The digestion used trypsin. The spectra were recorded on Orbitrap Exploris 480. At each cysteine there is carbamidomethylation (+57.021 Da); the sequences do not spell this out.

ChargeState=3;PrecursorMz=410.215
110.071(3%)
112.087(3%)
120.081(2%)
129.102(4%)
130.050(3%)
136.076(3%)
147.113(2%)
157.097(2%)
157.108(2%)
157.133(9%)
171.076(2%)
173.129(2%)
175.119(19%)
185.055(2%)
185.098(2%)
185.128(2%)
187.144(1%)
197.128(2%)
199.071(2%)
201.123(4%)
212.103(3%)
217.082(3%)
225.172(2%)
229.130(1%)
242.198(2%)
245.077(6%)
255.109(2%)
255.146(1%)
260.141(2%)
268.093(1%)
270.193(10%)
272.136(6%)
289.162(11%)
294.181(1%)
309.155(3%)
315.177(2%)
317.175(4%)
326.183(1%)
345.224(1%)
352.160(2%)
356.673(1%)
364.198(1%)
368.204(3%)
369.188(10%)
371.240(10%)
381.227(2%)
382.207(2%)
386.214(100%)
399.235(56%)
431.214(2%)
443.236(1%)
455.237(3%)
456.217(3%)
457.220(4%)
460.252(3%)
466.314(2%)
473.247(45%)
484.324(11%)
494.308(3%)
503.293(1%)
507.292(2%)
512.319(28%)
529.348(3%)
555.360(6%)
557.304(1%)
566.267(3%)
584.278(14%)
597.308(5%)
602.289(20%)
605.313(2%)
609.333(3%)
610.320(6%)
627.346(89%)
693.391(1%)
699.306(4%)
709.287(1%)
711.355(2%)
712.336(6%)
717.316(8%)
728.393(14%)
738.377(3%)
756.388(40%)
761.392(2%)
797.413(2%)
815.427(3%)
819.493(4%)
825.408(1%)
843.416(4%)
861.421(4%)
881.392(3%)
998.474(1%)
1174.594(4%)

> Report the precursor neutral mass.
Multiplying (m/z − 1.00728) by 3 gives a neutral mass of 1227.623 Da.

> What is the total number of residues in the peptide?
10 residues in total.

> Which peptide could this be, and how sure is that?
{"RLELDESPNR": 0.99}

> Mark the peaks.
mz,ion
386.214,y3
627.346,b5
399.235,b3
473.247,y4
756.388,b6
512.319,b4
602.289,y5
175.119,y1
584.278,y5-H2O
728.393,a6
484.324,a4
289.162,y2
270.193,b2
371.240,a3
369.188,y3-NH3
717.316,y6
272.136,y2-NH3
610.320,b5-NH3
245.077,internal DE
699.306,y6-H2O
843.416,b7
494.308,b4-H2O
212.103,internal PN
455.237,y4-H2O
368.204,y3-H2O
815.427,a7
456.217,y4-NH3
609.333,b5-H2O
738.377,b6-H2O
112.087,immonium R-NH3
217.082,internal ES
157.108,y1-H2O
199.071,internal ES-H2O
242.198,a2
382.207,b3-NH3
185.098,y3-NH3 2+
381.227,b3-H2O
825.408,b7-H2O
Likely also present: VETWNHDVAR, charge 3, m/z 409.54; its peaks: y3 345.224, y4 460.252, y5 597.308, y6 711.355, y8 998.474